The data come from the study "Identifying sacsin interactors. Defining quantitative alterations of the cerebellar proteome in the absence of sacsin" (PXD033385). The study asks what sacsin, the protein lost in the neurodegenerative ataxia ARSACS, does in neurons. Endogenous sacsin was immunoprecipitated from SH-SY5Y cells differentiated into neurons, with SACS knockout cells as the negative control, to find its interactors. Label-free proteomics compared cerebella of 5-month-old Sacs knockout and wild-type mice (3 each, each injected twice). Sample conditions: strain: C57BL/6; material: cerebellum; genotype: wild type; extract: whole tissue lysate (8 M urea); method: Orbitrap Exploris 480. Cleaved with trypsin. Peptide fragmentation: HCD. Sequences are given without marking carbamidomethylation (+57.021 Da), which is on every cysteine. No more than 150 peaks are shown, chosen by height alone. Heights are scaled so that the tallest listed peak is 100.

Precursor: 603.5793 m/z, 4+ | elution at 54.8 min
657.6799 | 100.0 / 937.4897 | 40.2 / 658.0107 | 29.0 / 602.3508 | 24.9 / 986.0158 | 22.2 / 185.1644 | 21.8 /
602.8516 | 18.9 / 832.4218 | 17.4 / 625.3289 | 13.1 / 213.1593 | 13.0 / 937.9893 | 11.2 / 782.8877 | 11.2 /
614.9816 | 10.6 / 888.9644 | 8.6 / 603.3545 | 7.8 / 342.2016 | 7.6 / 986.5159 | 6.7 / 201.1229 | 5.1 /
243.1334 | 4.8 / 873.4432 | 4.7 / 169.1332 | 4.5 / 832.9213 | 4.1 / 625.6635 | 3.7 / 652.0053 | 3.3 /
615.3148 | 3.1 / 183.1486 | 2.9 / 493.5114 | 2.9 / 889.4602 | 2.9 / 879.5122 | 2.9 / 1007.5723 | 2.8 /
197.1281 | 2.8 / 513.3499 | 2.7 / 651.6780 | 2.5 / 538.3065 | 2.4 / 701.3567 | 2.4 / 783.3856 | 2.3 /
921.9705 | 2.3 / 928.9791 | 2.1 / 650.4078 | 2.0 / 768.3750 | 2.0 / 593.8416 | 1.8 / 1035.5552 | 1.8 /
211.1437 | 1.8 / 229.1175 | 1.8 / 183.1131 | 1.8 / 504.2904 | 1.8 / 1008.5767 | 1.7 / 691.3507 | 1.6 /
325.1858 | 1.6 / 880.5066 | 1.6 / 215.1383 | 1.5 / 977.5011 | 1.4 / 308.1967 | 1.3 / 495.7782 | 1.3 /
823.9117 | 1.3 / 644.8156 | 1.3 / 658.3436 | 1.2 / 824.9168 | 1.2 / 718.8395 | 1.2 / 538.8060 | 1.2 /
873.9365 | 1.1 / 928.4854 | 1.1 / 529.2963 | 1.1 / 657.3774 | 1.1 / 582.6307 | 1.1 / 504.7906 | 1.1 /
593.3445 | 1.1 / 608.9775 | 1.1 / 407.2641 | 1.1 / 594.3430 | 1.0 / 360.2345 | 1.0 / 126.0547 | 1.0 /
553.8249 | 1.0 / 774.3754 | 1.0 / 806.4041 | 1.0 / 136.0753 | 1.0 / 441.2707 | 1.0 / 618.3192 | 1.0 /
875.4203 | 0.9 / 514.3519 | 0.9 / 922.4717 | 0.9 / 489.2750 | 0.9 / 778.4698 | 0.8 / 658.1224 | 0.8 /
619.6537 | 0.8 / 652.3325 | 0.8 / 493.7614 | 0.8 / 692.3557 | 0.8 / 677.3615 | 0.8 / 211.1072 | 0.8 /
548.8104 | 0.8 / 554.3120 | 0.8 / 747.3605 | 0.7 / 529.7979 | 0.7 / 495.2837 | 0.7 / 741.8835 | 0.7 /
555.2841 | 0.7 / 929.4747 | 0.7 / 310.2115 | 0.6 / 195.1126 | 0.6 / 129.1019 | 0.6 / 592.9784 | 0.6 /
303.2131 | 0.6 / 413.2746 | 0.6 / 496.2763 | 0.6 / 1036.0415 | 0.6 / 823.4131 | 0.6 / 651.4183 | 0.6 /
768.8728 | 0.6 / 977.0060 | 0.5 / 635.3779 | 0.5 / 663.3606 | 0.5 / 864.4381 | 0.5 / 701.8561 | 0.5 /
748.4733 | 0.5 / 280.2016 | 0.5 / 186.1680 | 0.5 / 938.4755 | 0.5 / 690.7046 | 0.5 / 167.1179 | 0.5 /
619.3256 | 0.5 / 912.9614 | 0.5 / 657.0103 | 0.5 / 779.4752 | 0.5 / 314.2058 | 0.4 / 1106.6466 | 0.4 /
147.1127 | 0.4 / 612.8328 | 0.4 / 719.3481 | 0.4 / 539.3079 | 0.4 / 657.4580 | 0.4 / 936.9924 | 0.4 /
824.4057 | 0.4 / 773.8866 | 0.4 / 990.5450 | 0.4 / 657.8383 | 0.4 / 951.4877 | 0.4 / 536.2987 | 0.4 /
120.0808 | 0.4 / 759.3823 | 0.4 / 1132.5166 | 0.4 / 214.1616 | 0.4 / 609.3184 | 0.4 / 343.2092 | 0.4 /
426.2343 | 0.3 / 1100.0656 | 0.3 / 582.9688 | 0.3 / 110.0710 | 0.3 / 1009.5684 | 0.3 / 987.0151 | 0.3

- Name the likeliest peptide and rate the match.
  VLEVPPIVYLRQEQEEEGRK
Estimated confidence: near certain

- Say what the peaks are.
  657.68 -> y16+++; 937.49 -> y15++; 658.01 -> y16+++ isotope; 986.02 -> y16++; 185.16 -> a2+; 832.42 -> y13++; 625.33 -> y15+++; 213.16 -> b2+; 937.99 -> y15++ isotope; 782.89 -> y12++; 888.96 -> y14++; 342.20 -> b3+; 986.52 -> y16++ isotope; 201.12 -> int(EV-CO); 243.13 -> int(LE); 169.13 -> int(VP-CO); 832.92 -> y13++ isotope; 625.66 -> y15+++ isotope; 183.15 -> int(PI-CO); 889.46 -> y14++ isotope; 197.13 -> int(VP); 701.36 -> y11++; 783.39 -> y12++ isotope; 928.98 -> y15-NH3++; 1035.56 -> y17++; 211.14 -> int(PI); 229.12 -> int(EV); 215.14 -> int(LE-CO); 977.50 -> y16-NH3++; 308.20 -> int(PPI); 823.91 -> y13-NH3++; 644.82 -> y10++; 658.34 -> y16+++ 2nd isotope; 928.49 -> y15-H2O++; 407.26 -> int(VPPI); 360.23 -> y3+; 774.38 -> y12-NH3++; 136.08 -> imm(Y); 441.27 -> b4+; 618.32 -> y5+; 875.42 -> y7+; 489.28 -> y4+; 211.11 -> int(EV-H2O); 747.36 -> y6+; 555.28 -> y13+++; 929.47 -> y15-NH3++ isotope; 310.21 -> int(PIV); 195.11 -> int(PP); 129.10 -> y1-H2O+; 592.98 -> y14+++; 303.21 -> y2+; 413.27 -> a4+; 823.41 -> y13-H2O++; 977.01 -> y16-H2O++; 635.38 -> b6+; 701.86 -> y11++ isotope; 186.17 -> a2+ isotope; 690.70 -> y17+++; 167.12 -> int(PP-CO); 619.33 -> y5+ isotope; 314.21 -> a3+; 147.11 -> y1+; 773.89 -> y12-H2O++; 1132.52 -> y9+; 214.16 -> b2+ isotope; 343.21 -> y3-NH3+; 1100.07 -> y18++; 987.02 -> y16++ 2nd isotope

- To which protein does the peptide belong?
  Cytosolic acyl coenzyme A thioester hydrolase (Acot7, Q91V12, Mus musculus), residues 174 to 193.

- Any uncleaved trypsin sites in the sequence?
  Count: 2. Location: after R11 and R19.

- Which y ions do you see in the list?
  y1, y2, y3, y4, y5, y6, y7, y9, y10, y11, y12, y13, y14, y15, y16, y17 and y18.